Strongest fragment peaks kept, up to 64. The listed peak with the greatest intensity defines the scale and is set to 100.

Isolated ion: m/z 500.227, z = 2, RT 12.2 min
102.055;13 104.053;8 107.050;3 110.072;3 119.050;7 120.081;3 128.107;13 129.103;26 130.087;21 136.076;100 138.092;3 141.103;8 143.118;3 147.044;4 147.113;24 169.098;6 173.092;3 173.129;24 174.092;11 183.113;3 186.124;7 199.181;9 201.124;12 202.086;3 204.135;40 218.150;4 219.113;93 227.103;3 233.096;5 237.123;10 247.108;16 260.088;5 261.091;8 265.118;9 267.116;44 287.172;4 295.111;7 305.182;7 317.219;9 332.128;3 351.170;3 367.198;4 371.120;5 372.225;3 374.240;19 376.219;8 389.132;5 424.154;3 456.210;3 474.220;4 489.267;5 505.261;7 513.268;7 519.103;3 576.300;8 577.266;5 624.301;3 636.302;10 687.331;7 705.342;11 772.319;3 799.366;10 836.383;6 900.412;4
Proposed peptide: YMESD(cam)GIK
Confidence: long shot
Competing matches: YMESDGIK(cam) (long shot)
Measured neutral mass: 998.439 Da
Matched peaks (top candidate):
mz,ion
102.06,Imm-E
104.05,Imm-M
129.10,y1-H2O
130.09,y1-NH3
136.08,Imm-Y
147.11,y1
267.12,a2
295.11,b2
317.22,y3
371.12,internal ESD(cam)-H2O
389.13,internal ESD(cam)
424.15,b3
489.27,y4
576.30,y5
687.33,y6-H2O
705.34,y6
836.38,y7

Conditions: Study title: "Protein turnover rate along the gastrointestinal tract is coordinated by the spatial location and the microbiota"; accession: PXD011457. The sample was taken from Mus musculus. Recorded for this sample: fraction: SAX fraction pH 3. Digest: trypsin. Fragmentation method: HCD.